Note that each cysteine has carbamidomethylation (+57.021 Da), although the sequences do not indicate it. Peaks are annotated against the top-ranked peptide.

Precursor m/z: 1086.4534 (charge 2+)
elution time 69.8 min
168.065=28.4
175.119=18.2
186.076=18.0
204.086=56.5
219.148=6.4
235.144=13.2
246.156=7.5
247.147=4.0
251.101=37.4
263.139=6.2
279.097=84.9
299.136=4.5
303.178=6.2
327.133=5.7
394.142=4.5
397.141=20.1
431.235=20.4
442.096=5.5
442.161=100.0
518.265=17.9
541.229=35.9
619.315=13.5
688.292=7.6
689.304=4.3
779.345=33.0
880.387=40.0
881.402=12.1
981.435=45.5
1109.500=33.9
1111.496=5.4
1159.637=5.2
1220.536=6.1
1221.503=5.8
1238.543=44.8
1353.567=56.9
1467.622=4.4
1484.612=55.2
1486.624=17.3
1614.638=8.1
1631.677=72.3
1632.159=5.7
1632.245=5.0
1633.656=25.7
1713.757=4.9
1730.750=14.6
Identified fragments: 175.119 -> y1, 235.144 -> internal YV-CO, 246.156 -> y2, 251.101 -> a2, 263.139 -> internal YV, 279.097 -> b2, 327.133 -> internal YY, 394.142 -> internal FMD, 431.235 -> y4, 442.161 -> b3, 518.265 -> y5, 541.229 -> b4, 619.315 -> y6, 688.292 -> b5, 779.345 -> y7, 880.387 -> y8, 981.435 -> y9, 1109.500 -> y10, 1220.536 -> y11-H2O, 1221.503 -> y11-NH3, 1238.543 -> y11, 1353.567 -> y12, 1484.612 -> y13, 1614.638 -> y14-NH3, 1631.677 -> y14, 1730.750 -> y15
Top candidate: DYYVFMDEQTTCTSGQAR (near certain, 99%)
Formula: C91H134N24O34S2; Mass error: -0.6 ppm; Bond coverage: 15 of 17; Protein match: MACPF domain-containing protein (DPMN_076564, A0A9D3YNB1); Position in protein: 133-150; Organism: Dreissena polymorpha; Observed mass: 2170.892 Da; Order not fixed by the main ion series: D1-Y2, G15-Q16

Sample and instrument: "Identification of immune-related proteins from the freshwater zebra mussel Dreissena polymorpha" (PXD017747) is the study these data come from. The sample comes from Dreissena polymorpha. Proteolysis was carried out with trypsin. Measurements were performed with Q Exactive HF as the instrument.